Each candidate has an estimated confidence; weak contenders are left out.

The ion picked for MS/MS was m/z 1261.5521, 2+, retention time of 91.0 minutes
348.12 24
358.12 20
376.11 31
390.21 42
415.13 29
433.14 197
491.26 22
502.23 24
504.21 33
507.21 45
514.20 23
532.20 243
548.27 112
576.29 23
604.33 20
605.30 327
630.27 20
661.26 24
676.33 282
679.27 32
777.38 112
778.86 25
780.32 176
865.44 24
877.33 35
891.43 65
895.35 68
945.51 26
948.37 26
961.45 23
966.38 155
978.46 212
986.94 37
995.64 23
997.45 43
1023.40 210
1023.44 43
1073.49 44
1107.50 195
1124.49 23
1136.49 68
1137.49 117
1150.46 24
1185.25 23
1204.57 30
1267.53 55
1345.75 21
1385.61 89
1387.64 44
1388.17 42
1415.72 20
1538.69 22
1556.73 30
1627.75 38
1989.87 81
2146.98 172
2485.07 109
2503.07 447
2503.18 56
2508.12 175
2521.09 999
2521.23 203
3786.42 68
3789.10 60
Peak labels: y3 (390.21), y4 (491.26), y5 (548.27), y6 (605.30), y7 (676.33), y8 (777.38), y9 (891.43), y10 (978.46), y19-17^2 (986.94), y21^2 (1073.49), y11 (1107.50), b11 (1137.49), y13 (1385.61), y15-17 (1538.69), y19 (1989.87)
Ranked matches:
1. DNM(ox)GVFTDAGLMFESNTAGGTNTR (prob. 0.99)
Mods: oxidation on M3
Formula: C103H160N30O40S2
Theoretical neutral mass: 2521.0850 Da
Precursor error: +1.9 ppm
Neutral mass: 2521.090 Da
Stretches of unproven order: D1-M3, G4-V5, F6-L11, M12-F13, N22-R24

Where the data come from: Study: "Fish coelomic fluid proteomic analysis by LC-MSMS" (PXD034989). For digestion, trypsin was used. Acquired on timsTOF Pro.